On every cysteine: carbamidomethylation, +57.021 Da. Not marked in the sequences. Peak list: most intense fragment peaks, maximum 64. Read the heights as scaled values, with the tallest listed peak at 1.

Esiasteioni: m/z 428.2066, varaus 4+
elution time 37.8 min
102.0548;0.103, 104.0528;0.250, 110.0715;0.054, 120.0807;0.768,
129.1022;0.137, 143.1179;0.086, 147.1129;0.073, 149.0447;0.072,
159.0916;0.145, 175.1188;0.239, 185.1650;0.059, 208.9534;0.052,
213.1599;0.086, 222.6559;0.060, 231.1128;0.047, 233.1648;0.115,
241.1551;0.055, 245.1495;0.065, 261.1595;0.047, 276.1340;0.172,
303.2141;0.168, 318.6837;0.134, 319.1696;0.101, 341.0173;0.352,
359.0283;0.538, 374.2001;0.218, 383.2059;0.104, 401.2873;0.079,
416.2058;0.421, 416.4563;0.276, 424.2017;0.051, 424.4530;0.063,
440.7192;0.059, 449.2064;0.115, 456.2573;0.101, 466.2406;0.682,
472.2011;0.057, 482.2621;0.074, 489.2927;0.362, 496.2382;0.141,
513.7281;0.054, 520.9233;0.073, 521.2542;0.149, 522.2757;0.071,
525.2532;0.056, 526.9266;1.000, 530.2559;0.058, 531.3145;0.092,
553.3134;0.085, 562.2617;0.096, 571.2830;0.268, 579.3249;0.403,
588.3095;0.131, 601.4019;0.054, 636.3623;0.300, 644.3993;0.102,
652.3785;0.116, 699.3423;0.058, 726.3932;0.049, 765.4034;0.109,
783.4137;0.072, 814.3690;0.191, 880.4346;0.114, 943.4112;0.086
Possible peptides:
1. MGRIEDQDEFWKR, probability 99%
Modified residues: none | Error: -1.1 ppm | Cleavages seen: 8 of 12 | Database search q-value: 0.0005 | Protein match: Condensin complex subunit dpy-26 (dpy-26, G5EGE9) | Species: Caenorhabditis elegans | Precursor neutral mass: 1708.797 Da | Order not shown by the fragments: G2-E5, D6-Q7
Fragment ions:
| m/z | ion |
|---|---|
| 102.0548 | imm. E |
| 104.0528 | imm. M |
| 120.0807 | imm. F |
| 159.0916 | imm. W |
| 175.1188 | y1+ |
| 245.1495 | y3++ |
| 303.2141 | y2+ |
| 318.6837 | y4++ |
| 374.2001 | y5-H2O++ |
| 383.2059 | y5++ |
| 440.7192 | y6++ |
| 456.2573 | internal GRIE |
| 489.2927 | y3+ |
| 496.2382 | y7-NH3++ |
| 526.9266 | y12+++ |
| 562.2617 | y8++ |
| 636.3623 | y4+ |
| 765.4034 | y5+ |
| 880.4346 | y6+ |

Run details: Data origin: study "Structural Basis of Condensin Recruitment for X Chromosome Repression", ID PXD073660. The sample comes from Caenorhabditis elegans. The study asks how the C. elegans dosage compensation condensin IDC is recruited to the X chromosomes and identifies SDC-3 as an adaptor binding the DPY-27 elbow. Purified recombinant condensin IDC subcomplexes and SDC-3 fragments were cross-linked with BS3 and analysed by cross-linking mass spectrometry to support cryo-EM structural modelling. Sample details: treatment: BS3 cross-linking; dose: 0.5 mM BS3; extract: in-gel trypsin digest of cross-linked bands. Digestion: trypsin. MS/MS acquired on Orbitrap Ascend.